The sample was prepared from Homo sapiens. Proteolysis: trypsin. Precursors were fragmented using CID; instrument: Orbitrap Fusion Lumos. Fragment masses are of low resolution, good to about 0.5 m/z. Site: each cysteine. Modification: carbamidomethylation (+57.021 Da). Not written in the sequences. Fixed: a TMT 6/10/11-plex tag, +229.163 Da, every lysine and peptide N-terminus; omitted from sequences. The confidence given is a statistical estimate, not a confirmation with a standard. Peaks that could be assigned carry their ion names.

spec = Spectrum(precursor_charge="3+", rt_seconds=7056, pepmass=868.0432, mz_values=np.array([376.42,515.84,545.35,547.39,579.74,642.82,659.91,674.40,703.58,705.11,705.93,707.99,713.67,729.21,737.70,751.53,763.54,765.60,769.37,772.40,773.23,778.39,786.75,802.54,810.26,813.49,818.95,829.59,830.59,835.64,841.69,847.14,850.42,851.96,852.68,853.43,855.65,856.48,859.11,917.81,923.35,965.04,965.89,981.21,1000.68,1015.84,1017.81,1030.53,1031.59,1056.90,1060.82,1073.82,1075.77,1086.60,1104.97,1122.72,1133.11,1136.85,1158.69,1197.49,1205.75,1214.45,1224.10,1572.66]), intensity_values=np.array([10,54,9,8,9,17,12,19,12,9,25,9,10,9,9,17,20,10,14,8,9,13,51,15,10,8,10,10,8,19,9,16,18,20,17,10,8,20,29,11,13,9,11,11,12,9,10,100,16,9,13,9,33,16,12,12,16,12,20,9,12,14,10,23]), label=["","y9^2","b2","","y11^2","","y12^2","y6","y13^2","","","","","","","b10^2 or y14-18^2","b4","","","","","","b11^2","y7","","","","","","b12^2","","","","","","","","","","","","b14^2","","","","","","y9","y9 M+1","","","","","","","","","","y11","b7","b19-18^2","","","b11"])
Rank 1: WEAFCCNSCGAPMQGDDVLR
Conf.: 90%
Chemical formula: C105[13C]4H165N30[15N]O35S4; Monoisotopic mass: 2601.1072 Da; Matched intensity: 42%; Backbone bonds with an ion: 9 of 19; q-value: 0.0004; Source protein: Protein-lysine N-methyltransferase SMYD4 (SMYD4, Q8IYR2); Organism: Homo sapiens; Neutral mass: 2601.108 Da; Residues whose order the peaks leave open: W1-E2, A3-F4, C5-N7, G10-A11, G15-R20